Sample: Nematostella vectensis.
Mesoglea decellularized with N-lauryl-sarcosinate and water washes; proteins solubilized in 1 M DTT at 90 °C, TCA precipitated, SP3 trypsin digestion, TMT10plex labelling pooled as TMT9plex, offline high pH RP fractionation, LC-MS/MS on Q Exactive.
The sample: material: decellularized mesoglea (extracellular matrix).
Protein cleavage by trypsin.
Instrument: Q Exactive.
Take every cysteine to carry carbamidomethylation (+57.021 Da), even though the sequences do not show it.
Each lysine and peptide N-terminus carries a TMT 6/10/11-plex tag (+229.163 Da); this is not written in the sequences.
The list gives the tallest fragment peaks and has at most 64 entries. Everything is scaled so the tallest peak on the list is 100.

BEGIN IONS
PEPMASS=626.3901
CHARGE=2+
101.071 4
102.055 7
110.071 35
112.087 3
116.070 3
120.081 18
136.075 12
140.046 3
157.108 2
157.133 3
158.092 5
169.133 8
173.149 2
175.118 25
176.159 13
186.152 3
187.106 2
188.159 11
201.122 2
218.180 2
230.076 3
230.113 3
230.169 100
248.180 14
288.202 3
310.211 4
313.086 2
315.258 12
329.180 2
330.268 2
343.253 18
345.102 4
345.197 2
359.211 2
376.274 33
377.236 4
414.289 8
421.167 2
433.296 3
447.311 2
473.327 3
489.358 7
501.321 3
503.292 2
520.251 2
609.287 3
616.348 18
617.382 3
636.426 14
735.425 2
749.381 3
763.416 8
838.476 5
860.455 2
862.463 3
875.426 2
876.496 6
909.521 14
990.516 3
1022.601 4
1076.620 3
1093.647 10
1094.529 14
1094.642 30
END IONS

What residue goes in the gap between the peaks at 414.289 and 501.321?
A difference of 87.032 is observed; it matches serine (S), residue mass 87.032.

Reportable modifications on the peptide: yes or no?
Modifications to report: none.

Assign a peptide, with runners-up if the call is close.
IASDFIK, probability 98%

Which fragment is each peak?
* 376.274 = y1
* 489.358 = y2
* 636.426 = y3
* 838.476 = y5
* 909.521 = y6
* 343.253 = b1
* 414.289 = b2
* 501.321 = b3
* 616.348 = b4
* 763.416 = b5
* 876.496 = b6
* 315.258 = a1
* 473.327 = a3
* 735.425 = a5
* 617.382 = p-H2O^2
* 421.167 = internal ASDF
* 120.081 = F immonium
* 230.169 = cleaved tag